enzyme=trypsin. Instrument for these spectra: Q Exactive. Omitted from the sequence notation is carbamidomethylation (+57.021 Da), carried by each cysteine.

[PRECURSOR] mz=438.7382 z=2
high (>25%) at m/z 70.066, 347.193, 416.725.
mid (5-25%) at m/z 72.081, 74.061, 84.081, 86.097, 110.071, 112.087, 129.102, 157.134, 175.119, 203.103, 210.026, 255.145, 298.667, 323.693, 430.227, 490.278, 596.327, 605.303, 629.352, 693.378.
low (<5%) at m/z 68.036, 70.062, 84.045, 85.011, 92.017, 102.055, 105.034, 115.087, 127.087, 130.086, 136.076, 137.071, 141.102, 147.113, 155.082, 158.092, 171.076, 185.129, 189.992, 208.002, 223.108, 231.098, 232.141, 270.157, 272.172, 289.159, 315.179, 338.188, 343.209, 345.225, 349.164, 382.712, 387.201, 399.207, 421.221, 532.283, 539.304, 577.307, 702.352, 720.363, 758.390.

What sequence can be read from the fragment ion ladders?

The 2+ precursor ion, m/z 438.7382, has neutral mass 875.462 Da.

We read the y series from the C-terminus, starting from water plus a proton (19.018):
y1 175.119: +156.101 = R
y2 272.172: +97.053 = P
y3 343.209: +71.037 = A
y4 490.278: +147.069 = F
Step from the final y ion to the whole peptide (MH+): 386.19 = an open gap

Starting from a proton (1.007), the b series reads from the N-terminus:
b2 231.098: +230.091 = perhaps E + T, or M + V (order unknown)
b3 387.201: +156.103 = R
b5 605.303: +218.102 = perhaps A + F (order unknown)
b6 702.352: +97.049 = P
Remainder from the last b ion to MH+ minus water: 156.11 = R

Result: (230.091 Da)RFAPR, incomplete where a mass is shown.

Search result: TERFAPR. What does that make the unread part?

230.091 Da is TE, whose residues add up to 230.090.
Total: 875.461 Da calculated, 875.462 Da from the precursor.

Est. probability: 0.98
Identified fragments: 70.066 -> imm(P); 74.061 -> a1; 84.045 -> imm(E-H2O); 102.055 -> imm(E); 112.087 -> imm(R-NH3); 158.092 -> y1-NH3; 175.119 -> y1; 203.103 -> a2; 231.098 -> b2; 255.145 -> y2-NH3; 272.172 -> y2; 315.179 -> y5-NH3++; 323.693 -> y5++; 343.209 -> y3; 387.201 -> b3; 430.227 -> prec-NH3++; 490.278 -> y4; 577.307 -> a5; 605.303 -> b5; 629.352 -> y5-NH3; 702.352 -> b6; 758.390 -> y6-NH3